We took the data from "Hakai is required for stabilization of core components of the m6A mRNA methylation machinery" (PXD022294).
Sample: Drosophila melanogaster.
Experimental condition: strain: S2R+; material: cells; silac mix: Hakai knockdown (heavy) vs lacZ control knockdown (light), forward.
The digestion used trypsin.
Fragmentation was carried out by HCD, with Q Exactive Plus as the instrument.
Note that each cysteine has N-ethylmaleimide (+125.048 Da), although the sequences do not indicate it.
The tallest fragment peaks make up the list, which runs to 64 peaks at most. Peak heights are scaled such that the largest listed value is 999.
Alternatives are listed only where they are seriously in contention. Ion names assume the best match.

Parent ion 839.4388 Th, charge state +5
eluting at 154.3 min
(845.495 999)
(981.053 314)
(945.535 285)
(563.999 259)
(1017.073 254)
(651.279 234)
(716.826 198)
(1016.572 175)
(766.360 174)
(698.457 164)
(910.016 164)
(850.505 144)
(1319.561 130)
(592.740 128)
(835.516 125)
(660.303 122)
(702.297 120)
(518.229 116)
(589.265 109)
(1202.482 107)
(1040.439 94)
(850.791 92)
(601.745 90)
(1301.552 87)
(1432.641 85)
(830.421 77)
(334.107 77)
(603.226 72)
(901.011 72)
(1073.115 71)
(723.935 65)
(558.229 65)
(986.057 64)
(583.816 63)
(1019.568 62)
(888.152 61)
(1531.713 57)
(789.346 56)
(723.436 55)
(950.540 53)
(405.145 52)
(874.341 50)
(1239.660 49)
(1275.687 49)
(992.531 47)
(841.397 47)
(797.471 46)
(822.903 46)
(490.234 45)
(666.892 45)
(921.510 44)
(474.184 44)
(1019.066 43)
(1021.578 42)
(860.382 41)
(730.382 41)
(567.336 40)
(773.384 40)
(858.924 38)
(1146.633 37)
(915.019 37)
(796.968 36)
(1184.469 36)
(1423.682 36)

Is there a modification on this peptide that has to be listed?
Yes, it bears oxidation on M20.

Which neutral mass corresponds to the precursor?
The expression (m/z − 1.00728) × 5 evaluates to 4192.158 Da.

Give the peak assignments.
698.457: y_6, 835.516: y_7, 666.892: y_11(2+), 723.436: y_12(2+), 796.968: y_13(2+), 845.495: y_14(2+), 563.999: y_14(3+), 910.016: y_15(2+), 945.535: y_16(2+), 981.053: y_17(2+), 1016.572: y_18(2+), 1073.115: y_19(2+), 1146.633: y_20(2+), 1239.660: y_22(2+), 888.152: y_24(3+), 474.184: b_4, 603.226: b_5, 702.297: b_6, 874.341: b_8, 1319.561: b_13, 1432.641: b_14, 1531.713: b_15, 901.011: y_15-18(2+), 1202.482: b_12-18, 1301.552: b_13-18, 334.107: internal-GEM(+15.99), 405.145: internal-AGEM(+15.99), 723.935: y_12(2+) isotope, 797.471: y_13(2+) isotope, 1017.073: y_18(2+) isotope

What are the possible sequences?
TQDEEVGDGTTSVIVLAGEM(+15.99)LAAAEPFLQQQIHPTVIIR, 99%

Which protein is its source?
T-complex protein 1 subunit gamma (CCT3, P48605), residues 87 to 125.

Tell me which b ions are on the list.
b4, b5, b6, b8, b13, b14 and b15.

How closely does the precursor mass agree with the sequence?
The calculated value is m/z 839.4345, and the resulting error is +5.1 ppm.